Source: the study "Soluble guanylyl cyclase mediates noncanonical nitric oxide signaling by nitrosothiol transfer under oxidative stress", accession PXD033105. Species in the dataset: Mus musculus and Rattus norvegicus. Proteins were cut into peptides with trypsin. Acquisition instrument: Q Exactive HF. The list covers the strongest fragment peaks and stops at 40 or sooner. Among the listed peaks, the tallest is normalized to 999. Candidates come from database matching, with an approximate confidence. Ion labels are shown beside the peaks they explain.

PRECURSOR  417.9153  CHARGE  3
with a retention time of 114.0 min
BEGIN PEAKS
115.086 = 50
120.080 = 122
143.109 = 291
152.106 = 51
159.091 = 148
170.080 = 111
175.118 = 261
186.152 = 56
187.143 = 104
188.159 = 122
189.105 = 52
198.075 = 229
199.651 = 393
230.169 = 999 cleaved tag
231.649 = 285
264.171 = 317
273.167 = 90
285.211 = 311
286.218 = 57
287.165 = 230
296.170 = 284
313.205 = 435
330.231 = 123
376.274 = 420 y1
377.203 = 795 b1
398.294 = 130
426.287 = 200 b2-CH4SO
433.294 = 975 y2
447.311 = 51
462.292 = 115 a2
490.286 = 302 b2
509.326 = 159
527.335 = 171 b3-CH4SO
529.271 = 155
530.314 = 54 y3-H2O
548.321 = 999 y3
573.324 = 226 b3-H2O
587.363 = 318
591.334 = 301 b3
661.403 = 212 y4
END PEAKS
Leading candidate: (+229.16)-M(+15.99)ITIDGK(+229.16)
P(correct): 0.99
PTMs: a TMT 6/10/11-plex tag on the N-terminus, oxidation on M1 and a TMT 6/10/11-plex tag on K7
Elemental formula: C49[13C]8H100N10[15N]2O16S
Theoretical neutral mass: 1250.7310 Da
Explained intensity: 54%
Cleavages seen: 6 of 6
Observed mass: 1250.724 Da
Stretches of unproven order: none